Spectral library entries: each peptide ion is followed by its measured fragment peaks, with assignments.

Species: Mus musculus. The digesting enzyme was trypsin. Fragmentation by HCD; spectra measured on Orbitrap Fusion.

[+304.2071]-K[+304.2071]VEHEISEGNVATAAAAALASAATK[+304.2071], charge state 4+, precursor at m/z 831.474
173.500 656
230.171 145
305.216 86 cleaved tag
418.299 92
451.322 569 y1
552.370 385 y2
568.996 119
577.992 586 b10 3+
601.684 125
611.014 762 b11 3+
611.348 999 b11 3+ 13C
614.383 120
623.408 445 y3
634.694 475 b12 3+
635.028 640 b12 3+ 13C
657.034 135
662.041 97
662.372 955
668.375 231 b13 3+
672.915 114 b6 2+
677.717 118
686.051 764
692.055 277 b14 3+
694.445 221 y4
710.062 150
715.734 570 b15 3+
739.413 203 b16 3+
739.748 347 b16 3+ 13C
780.949 100 b8 2+
781.471 260 y5
809.966 86
852.512 162 y6
866.481 250 b10 2+
866.984 324 b10 2+ 13C
916.017 303 b11 2+
951.536 231 b12 2+
952.036 328 b12 2+ 13C
993.553 94 b13-NH3 2+
1073.600 113
1507.839 87
Conf.: almost certain, 99%